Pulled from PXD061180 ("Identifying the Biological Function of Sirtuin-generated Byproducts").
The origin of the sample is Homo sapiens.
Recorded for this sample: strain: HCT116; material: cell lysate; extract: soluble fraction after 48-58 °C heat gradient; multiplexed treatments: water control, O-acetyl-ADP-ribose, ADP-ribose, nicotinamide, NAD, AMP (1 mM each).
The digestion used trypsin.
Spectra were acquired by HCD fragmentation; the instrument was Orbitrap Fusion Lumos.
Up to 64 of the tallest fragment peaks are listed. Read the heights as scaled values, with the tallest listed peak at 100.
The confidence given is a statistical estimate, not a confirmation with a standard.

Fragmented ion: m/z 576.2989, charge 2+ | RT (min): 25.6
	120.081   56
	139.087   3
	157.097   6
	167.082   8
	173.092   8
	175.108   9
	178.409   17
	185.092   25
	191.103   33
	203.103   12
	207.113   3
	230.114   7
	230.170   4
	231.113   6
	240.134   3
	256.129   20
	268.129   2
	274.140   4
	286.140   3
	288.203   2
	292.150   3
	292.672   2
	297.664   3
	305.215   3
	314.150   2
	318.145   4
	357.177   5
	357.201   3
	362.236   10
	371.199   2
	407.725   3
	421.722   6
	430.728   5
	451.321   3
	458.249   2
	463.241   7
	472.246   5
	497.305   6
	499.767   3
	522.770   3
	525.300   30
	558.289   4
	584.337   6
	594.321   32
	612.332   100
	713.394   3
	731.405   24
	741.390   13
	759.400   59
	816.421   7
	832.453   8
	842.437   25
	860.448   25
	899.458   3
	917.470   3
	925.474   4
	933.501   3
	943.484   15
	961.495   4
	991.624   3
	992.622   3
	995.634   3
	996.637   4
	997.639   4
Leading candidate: (tmtpro)-GYSFTTTA
Probability correct: 99%
Formula: C46[13C]7H79N9[15N]2O17; Theoretical neutral mass: 1150.5831 Da; Precursor error: +0.1 ppm; Observed mass: 1150.583 Da; Cleavage: one end was not made by the enzyme; Order not shown by the fragments: T7-A8
Annotated peaks: 120.081 is imm(F), 173.092 is y2-H2O+, 175.108 is internal-TT-CO, 185.092 is internal-TT-H2O, 191.103 is y2+, 203.103 is internal-TT, 274.140 is y3-H2O+, 292.150 is y3+, 305.215 is cleaved tag, 362.236 is b1+, 497.305 is a2+, 525.300 is b2+, 584.337 is a3+, 594.321 is b3-H2O+, 612.332 is b3+, 731.405 is a4+, 741.390 is b4-H2O+, 759.400 is b4+, 832.453 is a5+, 842.437 is b5-H2O+, 860.448 is b5+, 933.501 is a6+, 943.484 is b6-H2O+, 961.495 is b6+